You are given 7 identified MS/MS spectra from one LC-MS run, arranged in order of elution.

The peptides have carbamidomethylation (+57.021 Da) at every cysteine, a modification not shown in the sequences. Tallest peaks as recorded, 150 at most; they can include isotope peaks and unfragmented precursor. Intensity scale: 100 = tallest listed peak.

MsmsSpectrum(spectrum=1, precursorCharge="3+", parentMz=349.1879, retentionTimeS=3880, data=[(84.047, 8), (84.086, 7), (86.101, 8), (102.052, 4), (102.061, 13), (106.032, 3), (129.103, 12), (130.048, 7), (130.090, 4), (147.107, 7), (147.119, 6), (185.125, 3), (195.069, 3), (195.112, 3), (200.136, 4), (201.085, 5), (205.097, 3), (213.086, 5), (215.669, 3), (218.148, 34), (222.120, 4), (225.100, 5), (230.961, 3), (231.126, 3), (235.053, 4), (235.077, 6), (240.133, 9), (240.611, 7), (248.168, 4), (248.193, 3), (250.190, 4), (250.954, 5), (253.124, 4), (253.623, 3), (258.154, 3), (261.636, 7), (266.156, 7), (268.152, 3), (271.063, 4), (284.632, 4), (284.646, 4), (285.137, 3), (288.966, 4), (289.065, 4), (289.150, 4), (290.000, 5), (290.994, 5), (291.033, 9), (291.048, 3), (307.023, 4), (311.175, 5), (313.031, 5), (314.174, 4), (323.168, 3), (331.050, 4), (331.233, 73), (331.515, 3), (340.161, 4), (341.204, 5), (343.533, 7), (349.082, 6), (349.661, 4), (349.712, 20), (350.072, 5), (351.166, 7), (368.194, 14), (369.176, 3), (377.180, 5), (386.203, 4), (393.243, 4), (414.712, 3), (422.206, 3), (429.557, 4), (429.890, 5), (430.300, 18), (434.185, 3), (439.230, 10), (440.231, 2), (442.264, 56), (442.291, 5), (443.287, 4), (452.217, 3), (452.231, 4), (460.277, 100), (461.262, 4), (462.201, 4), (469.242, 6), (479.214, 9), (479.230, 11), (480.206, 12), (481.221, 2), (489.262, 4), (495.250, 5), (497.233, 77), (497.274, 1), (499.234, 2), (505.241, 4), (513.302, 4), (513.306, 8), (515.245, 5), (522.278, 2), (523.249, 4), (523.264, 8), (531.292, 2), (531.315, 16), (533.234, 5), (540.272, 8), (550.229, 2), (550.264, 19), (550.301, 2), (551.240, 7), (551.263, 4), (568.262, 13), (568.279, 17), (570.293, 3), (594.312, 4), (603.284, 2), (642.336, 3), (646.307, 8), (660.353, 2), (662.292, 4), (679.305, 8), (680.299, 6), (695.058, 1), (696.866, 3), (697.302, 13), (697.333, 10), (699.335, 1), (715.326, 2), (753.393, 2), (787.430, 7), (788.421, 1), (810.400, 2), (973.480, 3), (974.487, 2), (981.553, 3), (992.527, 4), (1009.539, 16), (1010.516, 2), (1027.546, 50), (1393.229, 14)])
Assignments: 218.148 (y2) | 331.233 (y3) | 460.277 (y4) | 531.315 (y5) | 266.156 (y5++) | 660.353 (y6) | 788.421 (y7) | 386.203 (b3) | 515.245 (b4) | 715.326 (b6) | 414.712 (b7++) | 129.103 (y1-H2O) | 442.264 (y4-H2O) | 513.302 (y5-H2O) | 642.336 (y6-H2O) | 240.133 (b2-H2O) | 368.194 (b3-H2O) | 369.176 (b3-NH3) | 497.233 (b4-H2O) | 568.279 (b5-H2O) | 697.302 (b6-H2O) | 810.400 (b7-H2O) | 201.085 (int EA)
Possible identities:
  EKQEAELAK [99%]
Mods: none
Precursor error: -3.1 ppm
Residues the ladder does not order: E1-K2, A8-K9

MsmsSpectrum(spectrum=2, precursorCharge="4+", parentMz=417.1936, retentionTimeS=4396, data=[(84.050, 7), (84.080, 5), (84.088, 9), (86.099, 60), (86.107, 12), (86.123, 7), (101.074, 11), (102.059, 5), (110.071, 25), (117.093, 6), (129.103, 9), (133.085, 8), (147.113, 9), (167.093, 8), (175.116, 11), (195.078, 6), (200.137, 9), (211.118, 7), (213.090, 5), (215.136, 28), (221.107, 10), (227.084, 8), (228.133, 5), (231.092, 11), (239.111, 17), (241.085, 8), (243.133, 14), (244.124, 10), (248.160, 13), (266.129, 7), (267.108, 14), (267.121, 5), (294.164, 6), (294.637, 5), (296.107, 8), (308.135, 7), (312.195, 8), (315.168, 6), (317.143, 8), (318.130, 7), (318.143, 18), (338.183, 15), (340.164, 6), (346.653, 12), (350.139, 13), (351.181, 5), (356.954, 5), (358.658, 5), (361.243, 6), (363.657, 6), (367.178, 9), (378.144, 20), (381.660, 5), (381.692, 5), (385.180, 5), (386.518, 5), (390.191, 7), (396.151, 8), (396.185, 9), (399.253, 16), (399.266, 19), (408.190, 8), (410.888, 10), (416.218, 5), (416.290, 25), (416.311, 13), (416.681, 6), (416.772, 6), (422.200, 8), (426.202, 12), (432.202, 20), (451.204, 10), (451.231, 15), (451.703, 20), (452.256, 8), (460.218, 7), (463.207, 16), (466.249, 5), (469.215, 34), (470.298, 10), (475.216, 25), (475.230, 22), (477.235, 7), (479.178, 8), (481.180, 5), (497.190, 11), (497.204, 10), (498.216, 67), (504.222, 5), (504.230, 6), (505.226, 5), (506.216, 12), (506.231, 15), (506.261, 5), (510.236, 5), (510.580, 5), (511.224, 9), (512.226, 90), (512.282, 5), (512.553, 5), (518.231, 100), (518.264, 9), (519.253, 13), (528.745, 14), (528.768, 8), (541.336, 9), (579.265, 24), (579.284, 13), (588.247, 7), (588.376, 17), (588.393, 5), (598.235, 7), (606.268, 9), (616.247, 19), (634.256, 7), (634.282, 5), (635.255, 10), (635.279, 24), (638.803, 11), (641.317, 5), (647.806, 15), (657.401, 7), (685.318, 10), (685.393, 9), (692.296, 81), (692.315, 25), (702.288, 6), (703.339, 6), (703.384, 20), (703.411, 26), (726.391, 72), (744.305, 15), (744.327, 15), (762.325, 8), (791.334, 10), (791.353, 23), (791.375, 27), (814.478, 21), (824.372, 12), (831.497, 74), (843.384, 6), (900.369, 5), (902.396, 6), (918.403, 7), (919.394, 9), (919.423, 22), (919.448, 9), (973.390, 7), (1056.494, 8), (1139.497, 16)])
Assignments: 175.116 (y1) | 338.183 (y2) | 498.216 (y3) | 635.279 (y4) | 318.143 (y4++) | 692.296 (y5) | 346.653 (y5++) | 791.353 (y6) | 396.185 (y6++) | 919.423 (y7) | 460.218 (y7++) | 1056.494 (y8) | 528.745 (y8++) | 579.265 (y9++) | 386.518 (y9+++) | 647.806 (y10++) | 432.202 (y10+++) | 475.216 (y11+++) | 518.231 (y12+++) | 243.133 (b2) | 390.191 (b10+++) | 481.180 (y3-NH3) | 902.396 (y7-NH3) | 451.703 (y7-NH3++) | 638.803 (y10-H2O++) | 215.136 (a2) | 378.144 (int EEH-H2O) | 396.151 (int EEH) | 497.204 (int EEHT) | 504.230 (int HTHQ) | 86.099 (imm(L/I)) | 110.071 (imm(H))
Possible identities:
  IEEHTHQVGHCYR [99%]
Mods: only the fixed ones
Precursor error: -1.5 ppm
Residues the ladder does not order: none

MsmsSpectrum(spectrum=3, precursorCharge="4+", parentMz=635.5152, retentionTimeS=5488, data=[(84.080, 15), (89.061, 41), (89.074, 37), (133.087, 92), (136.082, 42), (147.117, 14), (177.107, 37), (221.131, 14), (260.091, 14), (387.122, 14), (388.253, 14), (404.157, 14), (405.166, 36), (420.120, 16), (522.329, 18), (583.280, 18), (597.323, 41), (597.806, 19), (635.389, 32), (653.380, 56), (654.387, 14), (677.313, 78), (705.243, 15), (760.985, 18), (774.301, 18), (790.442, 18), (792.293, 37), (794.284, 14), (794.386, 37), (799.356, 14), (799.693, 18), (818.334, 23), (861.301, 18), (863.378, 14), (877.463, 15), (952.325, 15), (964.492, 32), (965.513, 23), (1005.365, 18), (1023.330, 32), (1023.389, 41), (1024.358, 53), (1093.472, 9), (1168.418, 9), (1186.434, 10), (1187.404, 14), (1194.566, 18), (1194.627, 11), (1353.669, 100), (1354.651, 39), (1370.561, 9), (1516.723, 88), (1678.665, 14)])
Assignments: 147.117 (y1) | 388.253 (y4) | 653.380 (y6) | 790.442 (y7) | 877.463 (y8) | 964.492 (y9) | 597.323 (y11++) | 1353.669 (y12) | 677.313 (y12++) | 1516.723 (y13) | 794.386 (y14++) | 260.091 (b3) | 420.120 (b4) | 792.293 (b7) | 952.325 (b8) | 1186.434 (b10) | 1005.365 (b9-H2O) | 1168.418 (b10-H2O) | 654.387 (y6 iso1)
Possible identities:
  SGDCKEDCAYCTQSSHHQGAIK [99%]
Mods: only the fixed ones
Precursor error: -0.2 ppm
Residues the ladder does not order: S1-D3, K5-D7, T12-Q13, H17-Q18, G19-I21

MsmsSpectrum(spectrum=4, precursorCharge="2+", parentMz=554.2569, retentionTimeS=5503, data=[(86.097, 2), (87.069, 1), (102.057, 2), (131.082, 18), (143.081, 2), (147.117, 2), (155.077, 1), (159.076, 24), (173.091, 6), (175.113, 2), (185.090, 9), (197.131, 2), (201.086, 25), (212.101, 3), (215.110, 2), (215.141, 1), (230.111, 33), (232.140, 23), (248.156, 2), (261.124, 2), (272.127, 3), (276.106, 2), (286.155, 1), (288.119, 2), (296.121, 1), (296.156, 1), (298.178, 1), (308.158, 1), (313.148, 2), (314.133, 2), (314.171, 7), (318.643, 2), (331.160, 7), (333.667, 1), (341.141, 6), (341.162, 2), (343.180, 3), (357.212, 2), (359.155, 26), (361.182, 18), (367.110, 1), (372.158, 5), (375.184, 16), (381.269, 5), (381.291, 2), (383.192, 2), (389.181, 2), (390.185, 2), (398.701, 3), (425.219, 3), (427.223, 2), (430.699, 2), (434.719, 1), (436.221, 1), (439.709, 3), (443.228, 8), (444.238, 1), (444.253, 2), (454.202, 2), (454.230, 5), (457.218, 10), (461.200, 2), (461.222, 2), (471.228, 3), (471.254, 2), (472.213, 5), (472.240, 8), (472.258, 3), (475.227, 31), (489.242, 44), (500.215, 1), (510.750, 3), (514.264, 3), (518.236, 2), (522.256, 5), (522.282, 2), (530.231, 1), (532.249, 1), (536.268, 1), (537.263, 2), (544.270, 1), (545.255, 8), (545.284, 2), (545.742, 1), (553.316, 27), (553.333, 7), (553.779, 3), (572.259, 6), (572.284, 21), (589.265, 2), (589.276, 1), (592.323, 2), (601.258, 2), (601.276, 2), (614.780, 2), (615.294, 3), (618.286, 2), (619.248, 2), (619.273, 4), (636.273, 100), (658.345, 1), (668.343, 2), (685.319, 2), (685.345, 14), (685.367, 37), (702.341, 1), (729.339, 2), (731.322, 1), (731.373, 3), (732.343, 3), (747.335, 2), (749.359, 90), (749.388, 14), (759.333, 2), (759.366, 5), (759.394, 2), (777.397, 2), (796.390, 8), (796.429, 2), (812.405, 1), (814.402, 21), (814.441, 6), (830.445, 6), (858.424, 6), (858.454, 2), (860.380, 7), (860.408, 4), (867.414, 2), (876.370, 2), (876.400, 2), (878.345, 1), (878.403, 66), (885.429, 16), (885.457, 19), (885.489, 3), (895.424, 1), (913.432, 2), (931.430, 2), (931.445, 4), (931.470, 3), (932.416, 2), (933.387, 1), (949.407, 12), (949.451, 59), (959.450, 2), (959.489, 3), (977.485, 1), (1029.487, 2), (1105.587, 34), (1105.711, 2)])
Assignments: 232.140 (y2) | 361.182 (y3) | 489.242 (y4) | 636.273 (y5) | 318.643 (y5++) | 749.359 (y6) | 375.184 (y6++) | 878.403 (y7) | 439.709 (y7++) | 949.451 (y8) | 475.227 (y8++) | 510.750 (y9++) | 159.076 (b2) | 230.111 (b3) | 359.155 (b4) | 472.240 (b5) | 619.273 (b6) | 747.335 (b7) | 876.370 (b8) | 933.387 (b9) | 215.110 (y2-NH3) | 471.228 (y4-H2O) | 472.213 (y4-NH3) | 619.248 (y5-NH3) | 732.343 (y6-NH3) | 814.402 (y7-CH4SO) | 860.380 (y7-H2O) | 430.699 (y7-H2O++) | 931.430 (y8-H2O) | 932.416 (y8-NH3) | 443.228 (y8-CH4SO++) | 212.101 (b3-H2O) | 341.141 (b4-H2O) | 454.230 (b5-H2O) | 601.258 (b6-H2O) | 131.082 (a2) | 331.160 (a4) | 522.256 (p-CH4SO++) | 545.255 (p-H2O++) | 545.742 (p-NH3++) | 143.081 (int AA) | 173.091 (int AE-CO) | 201.086 (int AE) | 261.124 (int LM(+15.99)) | 314.171 (int AEL) | 86.097 (imm(L/I))
Possible identities:
  SAAELM(+15.99)QEGR [99%]
Mods: oxidation on M6
Precursor error: -3.0 ppm
Residues the ladder does not order: none

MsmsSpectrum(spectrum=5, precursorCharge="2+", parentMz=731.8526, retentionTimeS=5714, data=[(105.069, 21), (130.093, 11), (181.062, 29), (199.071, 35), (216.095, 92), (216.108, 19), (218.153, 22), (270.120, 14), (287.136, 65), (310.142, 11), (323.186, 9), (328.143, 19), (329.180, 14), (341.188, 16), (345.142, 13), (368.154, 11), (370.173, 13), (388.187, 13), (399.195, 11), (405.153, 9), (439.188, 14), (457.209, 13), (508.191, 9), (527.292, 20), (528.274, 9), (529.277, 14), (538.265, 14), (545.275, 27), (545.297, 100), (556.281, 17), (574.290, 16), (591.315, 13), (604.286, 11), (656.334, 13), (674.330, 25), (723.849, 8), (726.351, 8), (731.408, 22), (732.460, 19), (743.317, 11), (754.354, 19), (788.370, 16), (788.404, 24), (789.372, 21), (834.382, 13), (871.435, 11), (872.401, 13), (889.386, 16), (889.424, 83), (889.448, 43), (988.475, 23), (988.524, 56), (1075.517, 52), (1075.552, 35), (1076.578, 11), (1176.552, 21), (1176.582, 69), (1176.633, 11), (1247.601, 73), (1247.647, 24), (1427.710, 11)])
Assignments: 218.153 (y2) | 545.297 (y5) | 674.330 (y6) | 788.370 (y7) | 889.424 (y8) | 988.475 (y9) | 1075.517 (y10) | 538.265 (y10++) | 1176.582 (y11) | 1247.601 (y12) | 216.095 (b2) | 287.136 (b3) | 388.187 (b4) | 574.290 (b6) | 789.372 (b8) | 329.180 (y3-H2O) | 527.292 (y5-H2O) | 528.274 (y5-NH3) | 656.334 (y6-H2O) | 872.401 (y8-NH3) | 199.071 (b2-NH3) | 370.173 (b4-H2O) | 457.209 (b5-H2O) | 556.281 (b6-H2O) | 345.142 (int TNE)
Possible identities:
  SQATSVTNEPTEAK [99%]
Mods: none
Precursor error: -2.8 ppm
Residues the ladder does not order: S1-Q2, P10-E12, A13-K14

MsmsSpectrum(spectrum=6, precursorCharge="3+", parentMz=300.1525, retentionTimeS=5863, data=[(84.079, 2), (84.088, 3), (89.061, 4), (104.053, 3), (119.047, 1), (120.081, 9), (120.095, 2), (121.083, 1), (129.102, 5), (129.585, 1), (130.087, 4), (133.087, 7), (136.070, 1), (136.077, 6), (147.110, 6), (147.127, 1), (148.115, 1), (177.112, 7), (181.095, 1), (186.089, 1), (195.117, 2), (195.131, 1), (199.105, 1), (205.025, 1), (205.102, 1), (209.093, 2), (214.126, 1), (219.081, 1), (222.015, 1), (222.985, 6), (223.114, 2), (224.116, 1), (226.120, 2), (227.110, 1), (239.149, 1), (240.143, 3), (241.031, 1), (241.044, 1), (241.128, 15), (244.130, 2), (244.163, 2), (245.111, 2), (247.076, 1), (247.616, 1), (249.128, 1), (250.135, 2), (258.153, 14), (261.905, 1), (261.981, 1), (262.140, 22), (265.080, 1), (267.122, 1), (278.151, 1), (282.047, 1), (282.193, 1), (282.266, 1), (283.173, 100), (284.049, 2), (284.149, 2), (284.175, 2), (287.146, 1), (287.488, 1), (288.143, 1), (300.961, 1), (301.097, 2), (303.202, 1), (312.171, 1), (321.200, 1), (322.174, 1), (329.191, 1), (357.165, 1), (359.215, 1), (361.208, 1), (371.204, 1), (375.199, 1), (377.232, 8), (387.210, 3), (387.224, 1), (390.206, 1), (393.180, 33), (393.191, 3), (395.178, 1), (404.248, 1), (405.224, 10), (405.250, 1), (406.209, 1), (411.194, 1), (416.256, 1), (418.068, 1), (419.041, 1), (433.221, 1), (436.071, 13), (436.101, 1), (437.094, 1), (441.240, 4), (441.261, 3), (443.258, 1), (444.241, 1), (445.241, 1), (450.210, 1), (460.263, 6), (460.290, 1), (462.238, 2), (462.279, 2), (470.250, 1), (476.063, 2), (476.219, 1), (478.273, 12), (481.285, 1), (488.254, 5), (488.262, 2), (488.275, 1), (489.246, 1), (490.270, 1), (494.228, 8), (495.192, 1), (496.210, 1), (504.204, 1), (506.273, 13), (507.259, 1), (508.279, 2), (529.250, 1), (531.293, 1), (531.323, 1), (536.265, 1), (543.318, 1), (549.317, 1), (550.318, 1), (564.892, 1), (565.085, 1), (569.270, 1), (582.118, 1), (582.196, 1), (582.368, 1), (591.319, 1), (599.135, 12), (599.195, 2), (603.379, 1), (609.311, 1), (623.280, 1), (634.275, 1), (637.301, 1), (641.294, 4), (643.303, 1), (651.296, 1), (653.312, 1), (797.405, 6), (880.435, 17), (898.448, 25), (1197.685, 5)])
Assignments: 147.110 (y1) | 262.140 (y2) | 393.180 (y3) | 494.228 (y4) | 247.616 (y4++) | 641.294 (y5) | 797.405 (y6) | 258.153 (b2) | 405.224 (b3) | 506.273 (b4) | 129.102 (y1-H2O) | 130.087 (y1-NH3) | 244.130 (y2-H2O) | 245.111 (y2-NH3) | 476.219 (y4-H2O) | 623.280 (y5-H2O) | 240.143 (b2-H2O) | 241.128 (b2-NH3) | 387.210 (b3-H2O) | 488.262 (b4-H2O) | 489.246 (b4-NH3) | 377.232 (a3) | 898.448 (p) | 495.192 (int FTMD) | 536.265 (int RFTM) | 104.053 (imm(M)) | 120.081 (imm(F)) | 148.115 (y1 iso1)
Possible identities:
  TRFTMDK [99%]
Mods: none
Precursor error: -2.4 ppm
Residues the ladder does not order: none

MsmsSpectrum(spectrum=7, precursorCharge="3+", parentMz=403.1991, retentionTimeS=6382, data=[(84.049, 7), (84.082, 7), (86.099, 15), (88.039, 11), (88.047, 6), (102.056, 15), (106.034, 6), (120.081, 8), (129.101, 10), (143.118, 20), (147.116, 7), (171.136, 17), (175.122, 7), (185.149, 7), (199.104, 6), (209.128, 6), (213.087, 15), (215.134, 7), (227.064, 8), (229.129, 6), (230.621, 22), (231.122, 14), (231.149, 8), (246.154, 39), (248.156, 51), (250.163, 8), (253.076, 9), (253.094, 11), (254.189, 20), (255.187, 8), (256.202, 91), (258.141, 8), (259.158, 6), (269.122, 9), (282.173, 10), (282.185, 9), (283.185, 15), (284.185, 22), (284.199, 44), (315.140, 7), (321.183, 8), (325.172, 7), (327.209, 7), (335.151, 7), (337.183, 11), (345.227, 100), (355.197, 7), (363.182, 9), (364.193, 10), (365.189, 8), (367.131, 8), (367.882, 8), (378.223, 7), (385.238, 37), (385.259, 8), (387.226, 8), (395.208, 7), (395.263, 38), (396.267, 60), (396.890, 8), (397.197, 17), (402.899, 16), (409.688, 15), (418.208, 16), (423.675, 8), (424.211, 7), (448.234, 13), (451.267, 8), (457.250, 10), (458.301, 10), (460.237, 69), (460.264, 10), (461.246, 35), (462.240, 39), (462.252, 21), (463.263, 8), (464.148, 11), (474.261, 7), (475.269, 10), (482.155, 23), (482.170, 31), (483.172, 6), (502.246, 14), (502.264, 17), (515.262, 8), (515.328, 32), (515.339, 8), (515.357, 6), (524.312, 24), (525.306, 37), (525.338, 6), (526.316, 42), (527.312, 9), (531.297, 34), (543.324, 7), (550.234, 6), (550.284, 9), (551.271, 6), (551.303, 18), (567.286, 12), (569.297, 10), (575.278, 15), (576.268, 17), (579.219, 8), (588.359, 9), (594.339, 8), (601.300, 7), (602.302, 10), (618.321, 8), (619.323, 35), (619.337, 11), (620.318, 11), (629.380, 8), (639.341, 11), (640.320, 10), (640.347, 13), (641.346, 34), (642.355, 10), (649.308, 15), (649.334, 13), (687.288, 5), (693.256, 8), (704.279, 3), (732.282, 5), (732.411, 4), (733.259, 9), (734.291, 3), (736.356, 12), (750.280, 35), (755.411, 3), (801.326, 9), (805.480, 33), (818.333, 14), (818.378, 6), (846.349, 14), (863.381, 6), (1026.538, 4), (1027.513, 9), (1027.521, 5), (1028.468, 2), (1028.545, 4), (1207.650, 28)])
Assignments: 175.122 (y1) | 246.154 (y2) | 345.227 (y3) | 458.301 (y4) | 515.328 (y5) | 629.380 (y6) | 253.094 (b2) | 367.131 (b3) | 482.170 (b4) | 579.219 (b5) | 693.256 (b6) | 750.280 (b7) | 863.381 (b8) | 229.129 (y2-NH3) | 355.197 (y7-NH3++) | 464.148 (b4-H2O) | 732.282 (b7-H2O) | 733.259 (b7-NH3) | 846.349 (b8-NH3) | 423.675 (b8-NH3++) | 88.039 (a1) | 397.197 (p-H2O+++) | 269.122 (int PNG) | 284.199 (int LVA) | 86.099 (imm(L/I)) | 483.172 (b4 iso1)
Possible identities:
  DHNDPNGLVAR [99%]
Mods: none
Precursor error: +1.1 ppm
Residues the ladder does not order: D1-H2

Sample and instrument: Sample conditions: organism: Helicobacter pylori. The peptides result from digestion with trypsin.